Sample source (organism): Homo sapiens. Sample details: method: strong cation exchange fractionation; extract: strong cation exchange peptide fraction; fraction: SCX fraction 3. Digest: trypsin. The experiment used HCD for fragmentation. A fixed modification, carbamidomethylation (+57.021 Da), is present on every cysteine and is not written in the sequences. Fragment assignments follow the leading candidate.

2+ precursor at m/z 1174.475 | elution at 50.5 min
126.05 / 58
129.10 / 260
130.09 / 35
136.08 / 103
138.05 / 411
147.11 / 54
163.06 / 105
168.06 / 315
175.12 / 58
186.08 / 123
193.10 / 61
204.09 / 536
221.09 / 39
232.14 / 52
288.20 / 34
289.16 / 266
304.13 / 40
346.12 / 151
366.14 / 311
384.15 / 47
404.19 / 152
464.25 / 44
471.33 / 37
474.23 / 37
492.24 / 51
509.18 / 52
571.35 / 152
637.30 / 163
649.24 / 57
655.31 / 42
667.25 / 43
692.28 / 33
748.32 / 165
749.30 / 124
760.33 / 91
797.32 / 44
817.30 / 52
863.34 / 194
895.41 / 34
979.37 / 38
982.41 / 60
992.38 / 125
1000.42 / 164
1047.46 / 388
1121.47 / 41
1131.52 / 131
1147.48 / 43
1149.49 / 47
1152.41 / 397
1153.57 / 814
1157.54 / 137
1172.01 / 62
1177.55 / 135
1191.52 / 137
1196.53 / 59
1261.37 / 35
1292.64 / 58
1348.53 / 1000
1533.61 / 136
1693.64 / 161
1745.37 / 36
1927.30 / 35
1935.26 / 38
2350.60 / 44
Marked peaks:
- y1, 175.12
- y2, 232.14
- y3, 289.16
- y4, 404.19
- y6, 692.28
- y7, 749.30
- y8, 863.34
- y9, 992.38
- y10, 1152.41
- y12, 1348.53
- y14, 1533.61
- y15, 1693.64
- y17²⁺, 979.37
- b2, 221.09
- b5, 492.24
- b6, 655.31
- b9, 1000.42
- b11, 1196.53
- b5-H2O, 474.23
- b6-H2O, 637.30
- b7-H2O, 797.32
- b9-H2O, 982.41
- a2, 193.10
- a5, 464.25
- int CGQ, 346.12
- int YCGQ, 509.18
- imm(Y), 136.08
Match: GYIGTYCGQPVCENGCQN(deam)GGR, secure, 99%
Chemical formula: C94H142N30O35S3
Matched intensity: 43%
Protein: Fibrillin-2 (FBN2, P35556)
Residues: 169-189
Neutral mass: 2346.935 Da
Order not fixed by the main ion series: G1-Y2, I3-G4, G8-Q9, P10-V11, C16-Q17